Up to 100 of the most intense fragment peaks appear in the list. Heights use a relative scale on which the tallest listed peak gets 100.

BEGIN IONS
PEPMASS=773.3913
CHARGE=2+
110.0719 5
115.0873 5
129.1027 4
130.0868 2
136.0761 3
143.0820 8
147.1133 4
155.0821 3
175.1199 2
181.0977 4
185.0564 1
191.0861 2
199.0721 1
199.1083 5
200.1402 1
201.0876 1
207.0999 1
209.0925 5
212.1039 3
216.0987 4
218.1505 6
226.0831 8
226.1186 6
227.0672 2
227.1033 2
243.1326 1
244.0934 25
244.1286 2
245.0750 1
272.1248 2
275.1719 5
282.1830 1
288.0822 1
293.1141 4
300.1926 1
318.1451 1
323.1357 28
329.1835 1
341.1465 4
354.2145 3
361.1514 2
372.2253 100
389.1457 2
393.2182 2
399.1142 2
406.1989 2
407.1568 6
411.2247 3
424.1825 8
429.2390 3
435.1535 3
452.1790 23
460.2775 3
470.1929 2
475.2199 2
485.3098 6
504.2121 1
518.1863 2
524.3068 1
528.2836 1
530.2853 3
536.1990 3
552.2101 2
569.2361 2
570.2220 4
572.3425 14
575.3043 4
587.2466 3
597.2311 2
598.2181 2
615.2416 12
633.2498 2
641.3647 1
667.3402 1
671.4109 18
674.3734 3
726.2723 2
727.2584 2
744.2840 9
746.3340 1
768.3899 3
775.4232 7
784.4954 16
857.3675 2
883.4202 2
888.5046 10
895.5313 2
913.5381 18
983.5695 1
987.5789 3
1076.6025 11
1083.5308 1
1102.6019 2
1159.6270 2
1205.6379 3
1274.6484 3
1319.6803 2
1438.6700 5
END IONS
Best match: EPNEYEIVSIPGAK (high, 99%)
Mods: none
Calculated monoisotopic mass: 1544.7722 Da
Mass error: -2.7 ppm
Bond coverage: 12 of 13
Protein: Adenylyltransferase/sulfurtransferase MoeZ (moeZ, A0ABY3Z0B4)
Measured neutral mass: 1544.768 Da
Stretches of unproven order: E1-P2
Labelled peaks: y1 147.1133; y2 218.1505; y3 275.1719; y4 372.2253; y5 485.3098; y6 572.3425; y7 671.4109; y8 784.4954; y9 913.5381; y10 1076.6025; y11 1205.6379; y12 1319.6803; b2 227.1033; b3 341.1465; b4 470.1929; b5 633.2498; y1-H2O 129.1027; y1-NH3 130.0868; y2-H2O 200.1402; y4-H2O 354.2145; y9-H2O 895.5313; b2-H2O 209.0925; b3-H2O 323.1357; b4-H2O 452.1790; b5-H2O 615.2416; b6-H2O 744.2840; b7-H2O 857.3675; a2 199.1083; int PG 155.0821; int PN 212.1039; int NE-CO 216.0987; int NE-H2O 226.0831; int PGA 226.1186; int EI 243.1326; int NE 244.0934; int IVS-H2O 282.1830; int EY 293.1141; int IVS 300.1926; int NEY-H2O 389.1457; int YEI 406.1989; int NEY 407.1568; int EIVS 429.2390; int PNEY 504.2121; int NEYE 536.1990; int PNEYEI 746.3340; immonium Y 136.0761

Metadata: This sample is of Streptomyces rimosus subsp. rimosus origin. Peptides were generated by digestion with trypsin. Acquired on Q Exactive HF. Processing: isotope clusters collapsed and converted to charge 1; other peaks left as measured.